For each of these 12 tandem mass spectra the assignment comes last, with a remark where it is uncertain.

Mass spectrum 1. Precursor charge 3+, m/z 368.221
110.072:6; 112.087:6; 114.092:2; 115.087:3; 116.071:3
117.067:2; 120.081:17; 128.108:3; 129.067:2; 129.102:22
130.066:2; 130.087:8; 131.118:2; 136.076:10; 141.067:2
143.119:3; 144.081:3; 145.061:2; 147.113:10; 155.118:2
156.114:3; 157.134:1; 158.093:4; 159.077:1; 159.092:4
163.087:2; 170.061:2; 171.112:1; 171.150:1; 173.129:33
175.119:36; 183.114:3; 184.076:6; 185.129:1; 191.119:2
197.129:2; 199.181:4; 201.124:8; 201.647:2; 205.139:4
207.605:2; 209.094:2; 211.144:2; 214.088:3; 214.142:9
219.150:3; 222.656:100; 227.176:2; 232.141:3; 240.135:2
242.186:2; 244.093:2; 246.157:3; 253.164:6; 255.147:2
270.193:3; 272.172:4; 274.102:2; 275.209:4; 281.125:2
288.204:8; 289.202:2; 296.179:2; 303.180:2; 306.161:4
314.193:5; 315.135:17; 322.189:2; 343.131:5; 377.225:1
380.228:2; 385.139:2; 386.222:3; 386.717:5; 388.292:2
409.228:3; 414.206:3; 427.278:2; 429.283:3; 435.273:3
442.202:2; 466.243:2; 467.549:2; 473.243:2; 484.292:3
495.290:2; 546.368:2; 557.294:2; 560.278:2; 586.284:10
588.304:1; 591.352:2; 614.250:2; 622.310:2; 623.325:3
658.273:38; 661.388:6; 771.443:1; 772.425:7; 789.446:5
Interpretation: LSLQDGTLKK
Posterior probability: 0.99
PTMs: none
Explained intensity: 22%
Backbone bonds with an ion: 8 of 9
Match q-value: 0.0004
From protein: Nesprin-2 (SYNE2, Q8WXH0)
Marked peaks:
129.102,y1-18
130.087,y1-17
147.113,y1
173.129,a2
183.114,b2-18
201.124,b2
275.209,y2
322.189,y6-18(2+)
386.222,y7-18(2+)
386.717,y7-17(2+)
388.292,y3
495.290,y9(2+)
546.368,y5
557.294,b5
661.388,y6
771.443,y7-18
772.425,y7-17
789.446,y7

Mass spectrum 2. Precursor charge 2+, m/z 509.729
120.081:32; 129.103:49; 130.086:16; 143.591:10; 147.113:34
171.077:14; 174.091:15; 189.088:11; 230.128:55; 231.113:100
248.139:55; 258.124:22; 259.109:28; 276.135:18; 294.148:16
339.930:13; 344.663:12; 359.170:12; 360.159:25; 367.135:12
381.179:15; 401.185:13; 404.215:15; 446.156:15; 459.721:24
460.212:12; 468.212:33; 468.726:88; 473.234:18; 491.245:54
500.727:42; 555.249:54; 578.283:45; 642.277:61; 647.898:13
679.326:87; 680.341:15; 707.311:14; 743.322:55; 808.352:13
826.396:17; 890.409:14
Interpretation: QFTSSSSM[Oxidation]K
Posterior probability: 0.99
PTMs: oxidation on M8
Explained intensity: 67%
Backbone bonds with an ion: 8 of 8
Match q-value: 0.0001
Marked peaks:
120.081,immonium F
129.103,y1-18
130.086,y1-17
147.113,y1
171.077,internal TS-18
189.088,internal TS
248.139,a2
258.124,b2-18
259.109,b2-17
276.135,b2
294.148,y2
359.170,b3-18
360.159,b3-17
381.179,y3
404.215,y4-64
468.212,y4
491.245,y5-64
500.727,precursor-18(2+)
555.249,y5
578.283,y6-64
642.277,y6
679.326,y7-64
707.311,b7-18
743.322,y7
808.352,b8-64
826.396,y8-64
890.409,y8

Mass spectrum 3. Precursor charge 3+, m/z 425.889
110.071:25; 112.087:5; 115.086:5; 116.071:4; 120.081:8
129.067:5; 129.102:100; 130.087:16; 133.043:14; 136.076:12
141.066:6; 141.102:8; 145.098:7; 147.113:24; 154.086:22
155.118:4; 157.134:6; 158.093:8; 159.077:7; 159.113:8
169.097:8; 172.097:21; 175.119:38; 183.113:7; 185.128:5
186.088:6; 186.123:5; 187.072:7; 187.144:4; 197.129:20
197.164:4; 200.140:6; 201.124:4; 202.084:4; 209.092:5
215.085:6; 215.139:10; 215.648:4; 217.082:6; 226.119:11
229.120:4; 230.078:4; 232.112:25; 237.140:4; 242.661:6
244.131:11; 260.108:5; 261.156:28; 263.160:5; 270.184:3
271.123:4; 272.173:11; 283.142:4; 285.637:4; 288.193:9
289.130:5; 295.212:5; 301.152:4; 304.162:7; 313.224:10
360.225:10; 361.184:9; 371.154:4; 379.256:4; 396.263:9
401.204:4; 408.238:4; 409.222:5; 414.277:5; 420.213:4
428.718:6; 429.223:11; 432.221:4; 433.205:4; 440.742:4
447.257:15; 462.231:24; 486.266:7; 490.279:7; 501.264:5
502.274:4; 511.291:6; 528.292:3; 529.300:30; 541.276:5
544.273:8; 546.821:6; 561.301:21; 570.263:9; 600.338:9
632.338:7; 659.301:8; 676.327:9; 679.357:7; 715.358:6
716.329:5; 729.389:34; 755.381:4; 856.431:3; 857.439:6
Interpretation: KALTDADNSVNK
Posterior probability: 0.99
PTMs: none
Explained intensity: 37%
Backbone bonds with an ion: 10 of 11
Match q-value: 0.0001
From protein: Laminin subunit alpha-3 (LAMA3, Q16787)
Marked peaks:
129.102,y1-18
130.087,y1-17
147.113,y1
183.113,b2-17
200.140,b2
244.131,y2-17
261.156,y2
283.142,internal NSV-18
295.212,b3-18
301.152,internal NSV
313.224,b3
360.225,y3
396.263,b4-18
401.204,internal ALTD
414.277,b4
420.213,precursor-17(3+)
447.257,y4
511.291,b5-18
529.300,b5
544.273,y5-17
561.301,y5
600.338,b6
659.301,y6-17
676.327,y6
715.358,b7

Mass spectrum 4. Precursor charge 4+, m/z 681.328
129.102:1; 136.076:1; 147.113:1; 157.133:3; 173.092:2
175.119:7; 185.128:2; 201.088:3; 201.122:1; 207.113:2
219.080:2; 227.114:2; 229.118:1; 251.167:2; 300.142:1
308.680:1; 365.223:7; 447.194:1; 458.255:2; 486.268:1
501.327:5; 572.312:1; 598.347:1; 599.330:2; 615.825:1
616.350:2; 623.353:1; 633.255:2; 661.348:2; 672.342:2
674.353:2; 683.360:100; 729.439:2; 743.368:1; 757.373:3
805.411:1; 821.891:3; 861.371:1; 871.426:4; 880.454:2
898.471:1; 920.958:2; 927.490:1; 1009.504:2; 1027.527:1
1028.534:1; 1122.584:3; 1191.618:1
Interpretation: SFTSQM[Oxidation]LSSQPPPHGDLGAPQNPNAK
Posterior probability: 0.60
Next best: another sequence or form (0.40)
Marked peaks:
129.102,y1-18
147.113,y1
201.122,y2-17
207.113,a2
805.411,y16(2+)

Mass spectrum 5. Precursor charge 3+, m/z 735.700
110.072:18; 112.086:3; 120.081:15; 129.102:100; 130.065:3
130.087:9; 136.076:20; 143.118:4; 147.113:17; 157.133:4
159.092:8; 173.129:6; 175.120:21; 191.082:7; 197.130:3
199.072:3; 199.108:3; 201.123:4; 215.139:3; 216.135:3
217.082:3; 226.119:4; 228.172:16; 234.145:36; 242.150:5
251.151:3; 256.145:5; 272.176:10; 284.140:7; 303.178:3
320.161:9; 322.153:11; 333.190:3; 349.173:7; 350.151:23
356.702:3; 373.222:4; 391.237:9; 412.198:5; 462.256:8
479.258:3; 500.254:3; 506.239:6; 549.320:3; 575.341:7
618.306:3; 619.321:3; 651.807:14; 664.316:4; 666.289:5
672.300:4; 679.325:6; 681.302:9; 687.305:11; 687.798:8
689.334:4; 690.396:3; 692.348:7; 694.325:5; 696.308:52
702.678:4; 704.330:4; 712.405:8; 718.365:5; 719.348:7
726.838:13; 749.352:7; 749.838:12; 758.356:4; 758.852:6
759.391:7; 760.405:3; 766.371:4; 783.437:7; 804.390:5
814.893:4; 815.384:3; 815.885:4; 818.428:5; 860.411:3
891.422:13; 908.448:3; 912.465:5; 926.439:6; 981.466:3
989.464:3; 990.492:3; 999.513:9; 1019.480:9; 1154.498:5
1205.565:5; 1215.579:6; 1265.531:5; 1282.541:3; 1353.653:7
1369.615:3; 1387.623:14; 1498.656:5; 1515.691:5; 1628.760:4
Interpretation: VKYWIQGDSESEAHLLDSK
Posterior probability: 0.99
PTMs: none
Explained intensity: 48%
Backbone bonds with an ion: 16 of 18
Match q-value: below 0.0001
From protein: Integrin beta-4 (ITGB4, P16144)
Marked peaks:
110.072,immonium H
129.102,y1-18
130.087,y1-17
136.076,immonium Y
147.113,y1
159.092,immonium W
216.135,y2-18
228.172,b2
234.145,y2
349.173,y3
356.702,y6(2+)
373.222,b3-18
391.237,b3
462.256,y4
479.258,internal HLLD
500.254,y9(2+)
575.341,y5
690.396,b5
694.325,y13(2+)
702.678,y18(3+)
712.405,y6
749.352,y14-18(2+)
749.838,y14-17(2+)
758.356,y14(2+)
758.852,y14(2+) M+1
783.437,y7
814.893,y15(2+)
815.885,b14(2+)
912.465,y8
989.464,y17(2+)
990.492,b8
999.513,y9
1215.579,y11
1369.615,y13-18
1387.623,y13
1498.656,y14-17
1515.691,y14
1628.760,y15

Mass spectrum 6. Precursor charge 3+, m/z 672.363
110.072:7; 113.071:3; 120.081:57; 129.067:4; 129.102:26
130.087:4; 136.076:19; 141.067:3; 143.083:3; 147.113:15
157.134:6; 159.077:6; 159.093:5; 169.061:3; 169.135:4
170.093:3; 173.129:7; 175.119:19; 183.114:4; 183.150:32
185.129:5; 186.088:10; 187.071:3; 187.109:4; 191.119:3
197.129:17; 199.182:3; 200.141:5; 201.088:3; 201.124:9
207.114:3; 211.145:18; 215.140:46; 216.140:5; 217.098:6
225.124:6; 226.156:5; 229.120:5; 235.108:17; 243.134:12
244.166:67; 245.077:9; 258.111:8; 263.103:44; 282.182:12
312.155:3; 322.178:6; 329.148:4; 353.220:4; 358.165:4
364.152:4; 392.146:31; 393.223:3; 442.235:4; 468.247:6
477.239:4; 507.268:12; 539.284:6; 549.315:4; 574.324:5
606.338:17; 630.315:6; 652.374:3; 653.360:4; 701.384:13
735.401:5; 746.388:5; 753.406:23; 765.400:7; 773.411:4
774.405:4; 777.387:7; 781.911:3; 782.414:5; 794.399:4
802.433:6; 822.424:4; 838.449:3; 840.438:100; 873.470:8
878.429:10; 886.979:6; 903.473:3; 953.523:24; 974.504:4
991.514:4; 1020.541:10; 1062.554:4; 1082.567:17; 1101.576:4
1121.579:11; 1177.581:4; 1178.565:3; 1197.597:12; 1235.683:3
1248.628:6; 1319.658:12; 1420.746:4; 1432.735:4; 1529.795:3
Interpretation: ELPLAADALTFAEVSKDPK
Posterior probability: 0.99
PTMs: none
Explained intensity: 34%
Backbone bonds with an ion: 13 of 18
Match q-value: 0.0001
From protein: Plakophilin-3 (PKP3, Q9Y446)
Marked peaks:
120.081,immonium F
129.102,y1-18
130.087,y1-17
147.113,y1
215.140,a2
225.124,b2-18
226.156,y2-18
243.134,b2
244.166,y2
258.111,internal AAD
282.182,internal PLA
322.178,b3-18
329.148,internal AADA
353.220,internal PLAA
468.247,internal PLAAD
539.284,internal PLAADA
574.324,y5
653.360,y12(2+)
746.388,y14(2+)
781.911,y15(2+)
782.414,y15(2+) M+1
802.433,y7
838.449,y16(2+)
873.470,y8
886.979,y17(2+)
1020.541,y9
1121.579,y10
1420.746,y13

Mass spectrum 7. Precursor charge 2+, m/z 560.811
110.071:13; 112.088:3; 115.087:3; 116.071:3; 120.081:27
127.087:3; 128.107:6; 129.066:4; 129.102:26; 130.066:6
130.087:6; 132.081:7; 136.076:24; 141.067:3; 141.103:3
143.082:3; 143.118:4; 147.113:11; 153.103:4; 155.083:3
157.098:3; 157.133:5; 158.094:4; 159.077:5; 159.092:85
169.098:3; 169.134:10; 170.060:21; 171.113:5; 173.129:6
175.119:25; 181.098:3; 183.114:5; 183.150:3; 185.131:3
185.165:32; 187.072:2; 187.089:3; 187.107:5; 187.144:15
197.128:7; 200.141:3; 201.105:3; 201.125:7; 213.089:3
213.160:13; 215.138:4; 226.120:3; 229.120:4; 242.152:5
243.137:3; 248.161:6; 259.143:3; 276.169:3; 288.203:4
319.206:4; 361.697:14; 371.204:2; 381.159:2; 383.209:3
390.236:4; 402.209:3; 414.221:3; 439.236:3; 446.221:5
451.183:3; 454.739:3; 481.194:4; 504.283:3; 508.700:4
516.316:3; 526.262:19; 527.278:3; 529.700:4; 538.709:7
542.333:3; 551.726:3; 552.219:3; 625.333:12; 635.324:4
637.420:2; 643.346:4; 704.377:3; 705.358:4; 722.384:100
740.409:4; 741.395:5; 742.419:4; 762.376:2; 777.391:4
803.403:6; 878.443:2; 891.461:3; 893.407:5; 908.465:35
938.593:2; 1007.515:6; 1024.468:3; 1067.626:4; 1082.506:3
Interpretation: IVWPVSYTR
Posterior probability: 0.99
PTMs: none
Explained intensity: 52%
Backbone bonds with an ion: 7 of 8
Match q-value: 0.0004
From protein: Semaphorin-3A (SEMA3A, Q14563)
Marked peaks:
112.088,immonium R-17
136.076,immonium Y
158.094,y1-17
159.092,immonium W
169.098,internal VS-18
169.134,internal PV-28
175.119,y1
185.165,a2
187.107,internal VS
197.128,internal PV
213.160,b2
259.143,y2-17
276.169,y2
361.697,y6(2+)
383.209,internal VWP
439.236,y3
446.221,y7-17(2+)
454.739,y7(2+)
526.262,y4
625.333,y5
704.377,y6-18
705.358,y6-17
722.384,y6
908.465,y7

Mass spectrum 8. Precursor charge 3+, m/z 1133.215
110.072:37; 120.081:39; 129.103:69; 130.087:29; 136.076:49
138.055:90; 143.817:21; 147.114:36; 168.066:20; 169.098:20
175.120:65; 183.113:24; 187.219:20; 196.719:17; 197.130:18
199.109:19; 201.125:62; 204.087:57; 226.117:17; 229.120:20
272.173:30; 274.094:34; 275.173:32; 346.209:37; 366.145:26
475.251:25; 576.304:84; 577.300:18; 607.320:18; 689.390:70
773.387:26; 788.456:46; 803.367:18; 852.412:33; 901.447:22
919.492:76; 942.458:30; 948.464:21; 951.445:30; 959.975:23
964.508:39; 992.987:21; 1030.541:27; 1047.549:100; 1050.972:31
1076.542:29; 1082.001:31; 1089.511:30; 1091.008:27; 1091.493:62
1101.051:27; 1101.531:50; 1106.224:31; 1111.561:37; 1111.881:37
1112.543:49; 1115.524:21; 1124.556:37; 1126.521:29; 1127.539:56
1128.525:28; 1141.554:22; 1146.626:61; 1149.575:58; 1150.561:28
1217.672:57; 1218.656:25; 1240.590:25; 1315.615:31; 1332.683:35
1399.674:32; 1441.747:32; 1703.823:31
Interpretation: EVEGELERKELEFDTNM[Oxidation]DAVQMVITEAQK
Posterior probability: 0.99
PTMs: oxidation on M17
Explained intensity: 50%
Backbone bonds with an ion: 17 of 28
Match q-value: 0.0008
From protein: Laminin subunit gamma-2 (LAMC2, Q13753)
Marked peaks:
120.081,immonium F
129.103,y1-18
130.087,y1-17
147.114,y1
201.125,a2
229.120,b2
275.173,y2
346.209,y3
475.251,y4
576.304,y5
689.390,y6
788.456,y7
852.412,b14(2+)
919.492,y8
942.458,b8
951.445,b16-17(2+)
959.975,b16(2+)
1030.541,y9-17
1047.549,y9
1082.001,b18-18(2+)
1091.008,y19-18(2+)
1091.493,y19-17(2+)
1111.881,precursor-64(3+)
1126.521,b19(2+)
1127.539,precursor-17(3+)
1146.626,y10
1217.672,y11
1332.683,y12
1441.747,b12
1703.823,b14

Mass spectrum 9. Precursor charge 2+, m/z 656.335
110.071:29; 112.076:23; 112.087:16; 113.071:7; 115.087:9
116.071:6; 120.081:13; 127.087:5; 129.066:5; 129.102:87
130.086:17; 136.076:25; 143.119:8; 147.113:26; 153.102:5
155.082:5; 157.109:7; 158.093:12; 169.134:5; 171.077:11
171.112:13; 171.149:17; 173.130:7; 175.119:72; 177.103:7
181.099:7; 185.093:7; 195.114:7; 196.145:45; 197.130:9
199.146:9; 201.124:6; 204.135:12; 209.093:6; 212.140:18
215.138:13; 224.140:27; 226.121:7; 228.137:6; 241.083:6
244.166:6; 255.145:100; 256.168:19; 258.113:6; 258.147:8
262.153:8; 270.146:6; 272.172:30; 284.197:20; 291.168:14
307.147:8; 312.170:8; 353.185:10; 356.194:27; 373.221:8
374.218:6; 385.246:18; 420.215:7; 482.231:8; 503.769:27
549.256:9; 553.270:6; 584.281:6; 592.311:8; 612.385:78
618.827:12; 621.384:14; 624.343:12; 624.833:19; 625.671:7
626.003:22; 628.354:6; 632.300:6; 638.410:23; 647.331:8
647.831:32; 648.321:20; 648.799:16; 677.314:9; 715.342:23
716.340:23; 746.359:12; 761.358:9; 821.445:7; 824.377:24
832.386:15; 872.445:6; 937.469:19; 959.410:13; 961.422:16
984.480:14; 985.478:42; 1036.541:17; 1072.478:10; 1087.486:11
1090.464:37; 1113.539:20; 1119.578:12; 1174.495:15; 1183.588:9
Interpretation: KM[Oxidation]VLFQEESGK
Posterior probability: 0.90
PTMs: oxidation on M2
Explained intensity: 21%
Backbone bonds with an ion: 10 of 10
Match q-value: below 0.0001
From protein: Isoform 3 of Dystonin (DST, Q03001-3)
Marked peaks:
120.081,immonium F
129.102,y1-18
130.086,y1-17
147.113,y1
204.135,y2
212.140,b2-64
291.168,y3
420.215,y4
549.256,y5
624.343,precursor-64(2+)
647.331,precursor-18(2+)
647.831,precursor-17(2+)
677.314,y6
824.377,y7
937.469,y8
1036.541,y9
1119.578,y10-64
1183.588,y10

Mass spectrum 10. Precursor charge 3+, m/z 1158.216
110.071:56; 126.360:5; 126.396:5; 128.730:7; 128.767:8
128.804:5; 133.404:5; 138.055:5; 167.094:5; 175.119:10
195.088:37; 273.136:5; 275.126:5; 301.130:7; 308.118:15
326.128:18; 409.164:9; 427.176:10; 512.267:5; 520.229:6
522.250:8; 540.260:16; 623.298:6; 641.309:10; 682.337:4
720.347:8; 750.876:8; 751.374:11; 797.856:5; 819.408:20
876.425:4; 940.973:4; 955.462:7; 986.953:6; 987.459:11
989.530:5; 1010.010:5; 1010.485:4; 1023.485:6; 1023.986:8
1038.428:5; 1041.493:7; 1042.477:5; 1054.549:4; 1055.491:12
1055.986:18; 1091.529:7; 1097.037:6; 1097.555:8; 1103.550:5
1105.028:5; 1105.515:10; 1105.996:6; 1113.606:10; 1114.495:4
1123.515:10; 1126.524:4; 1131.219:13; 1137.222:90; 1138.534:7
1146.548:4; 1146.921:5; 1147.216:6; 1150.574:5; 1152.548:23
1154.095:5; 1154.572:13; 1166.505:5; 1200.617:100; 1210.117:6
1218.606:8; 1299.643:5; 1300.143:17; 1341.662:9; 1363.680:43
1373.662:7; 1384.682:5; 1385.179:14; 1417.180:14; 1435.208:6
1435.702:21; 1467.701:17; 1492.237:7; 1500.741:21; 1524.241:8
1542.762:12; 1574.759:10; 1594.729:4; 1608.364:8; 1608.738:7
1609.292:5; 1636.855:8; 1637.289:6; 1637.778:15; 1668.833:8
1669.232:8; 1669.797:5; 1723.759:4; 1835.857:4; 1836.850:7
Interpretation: HGMTLTSM[Oxidation]YQNSNIQIHHYPNGIVTVNC[Carbamidomethyl]AR
Posterior probability: 0.99
PTMs: oxidation on M8 and carbamidomethylation on C28
Explained intensity: 53%
Backbone bonds with an ion: 20 of 29
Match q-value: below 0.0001
From protein: Transforming growth factor-beta-induced protein ig-h3 (TGFBI, Q15582)
Marked peaks:
110.071,immonium H
167.094,a2
175.119,y1
195.088,b2
273.136,internal HY-28
275.126,internal HH
301.130,internal HY
308.118,b3-18
326.128,b3
409.164,b4-18
427.176,b4
512.267,a5
520.229,y4
522.250,b5-18
540.260,b5
623.298,b6-18
641.309,b6
682.337,y12(2+)
720.347,y6
750.876,y13(2+)
751.374,y13(2+) M+1
797.856,b14(2+)
819.408,y7
986.953,b17(2+)
987.459,b17(2+) M+1
989.530,y9
1038.428,b9
1055.491,b18(2+)
1055.986,b18(2+) M+1
1097.037,y19(2+)
1103.550,y10
1152.548,precursor-17(3+)
1154.095,y20(2+)
1166.505,b10
1200.617,y11
1299.643,y22(2+)
1363.680,y12
1500.741,y13
1594.729,b14
1637.778,y14
1835.857,b16
1836.850,b16 M+1

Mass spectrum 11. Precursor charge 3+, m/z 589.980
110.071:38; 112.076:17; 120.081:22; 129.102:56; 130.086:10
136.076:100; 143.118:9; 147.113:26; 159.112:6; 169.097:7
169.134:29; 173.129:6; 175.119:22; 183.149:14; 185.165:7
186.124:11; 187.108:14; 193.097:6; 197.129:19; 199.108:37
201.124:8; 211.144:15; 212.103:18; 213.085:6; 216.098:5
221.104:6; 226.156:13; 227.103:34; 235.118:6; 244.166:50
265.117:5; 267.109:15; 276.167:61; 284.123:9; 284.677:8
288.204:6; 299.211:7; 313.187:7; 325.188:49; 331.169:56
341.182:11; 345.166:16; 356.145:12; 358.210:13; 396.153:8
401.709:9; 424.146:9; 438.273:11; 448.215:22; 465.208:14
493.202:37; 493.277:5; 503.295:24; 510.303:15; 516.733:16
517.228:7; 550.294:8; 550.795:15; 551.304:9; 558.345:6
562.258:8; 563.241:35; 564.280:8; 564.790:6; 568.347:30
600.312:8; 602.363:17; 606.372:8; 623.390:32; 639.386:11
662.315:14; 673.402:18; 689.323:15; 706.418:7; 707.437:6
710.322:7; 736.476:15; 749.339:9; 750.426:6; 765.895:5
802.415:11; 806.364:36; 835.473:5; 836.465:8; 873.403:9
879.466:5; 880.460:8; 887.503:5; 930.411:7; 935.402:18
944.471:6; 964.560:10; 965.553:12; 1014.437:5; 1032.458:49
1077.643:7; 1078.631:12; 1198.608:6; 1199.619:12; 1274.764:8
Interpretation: GKIPNLLPEGSVDGDTR
Posterior probability: 0.99
PTMs: none
Explained intensity: 28%
Backbone bonds with an ion: 13 of 16
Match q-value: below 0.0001
From protein: Plasminogen activator inhibitor 2 (SERPINB2, P05120)
Marked peaks:
169.097,b2-17
175.119,y1
186.124,b2
216.098,y4-17(2+)
276.167,y2
284.123,internal PEG
299.211,b3
325.188,internal IPN
438.273,internal IPNL
448.215,y4
493.277,b5-17
510.303,b5
516.733,y10(2+)
563.241,y5
623.390,b6
662.315,y6
736.476,b7
749.339,y7
806.364,y8
935.402,y9
1032.458,y10

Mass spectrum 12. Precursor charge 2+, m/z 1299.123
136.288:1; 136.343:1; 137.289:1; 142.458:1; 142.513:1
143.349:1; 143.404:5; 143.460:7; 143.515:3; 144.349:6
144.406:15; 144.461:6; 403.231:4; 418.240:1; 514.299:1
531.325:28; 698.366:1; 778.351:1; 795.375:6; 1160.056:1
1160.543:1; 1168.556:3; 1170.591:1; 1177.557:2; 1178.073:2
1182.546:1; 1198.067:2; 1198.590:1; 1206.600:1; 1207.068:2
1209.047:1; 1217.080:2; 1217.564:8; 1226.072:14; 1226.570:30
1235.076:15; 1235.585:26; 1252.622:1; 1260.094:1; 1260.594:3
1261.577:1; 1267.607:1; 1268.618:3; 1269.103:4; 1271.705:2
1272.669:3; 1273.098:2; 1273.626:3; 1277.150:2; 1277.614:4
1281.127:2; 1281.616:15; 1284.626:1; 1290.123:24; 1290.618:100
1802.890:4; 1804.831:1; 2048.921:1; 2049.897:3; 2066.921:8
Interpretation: QGPGPSRDYSHYYTTIQDLRDK
Posterior probability: 0.90
PTMs: none
Explained intensity: 61%
Backbone bonds with an ion: 7 of 21
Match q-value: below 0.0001
From protein: Keratin, type I cytoskeletal 19 (KRT19, P08727)
Marked peaks:
418.240,y3
514.299,y4-17
531.325,y4
778.351,b8-17
795.375,b8
1160.056,b20-17(2+)
1168.556,b20(2+)
1182.546,b11
1198.067,y20-17(2+)
1206.600,y20(2+)
1217.080,b21-18(2+)
1217.564,b21-17(2+)
1226.072,b21(2+)
1226.570,y21-17(2+)
1290.123,precursor-18(2+)
1290.618,precursor-17(2+)
1802.890,y14
2048.921,b18-18
2049.897,b18-17
2066.921,b18

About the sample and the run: In terms of species, the sample is from Homo sapiens. Protein cleavage by trypsin. The instrument was Q Exactive HF.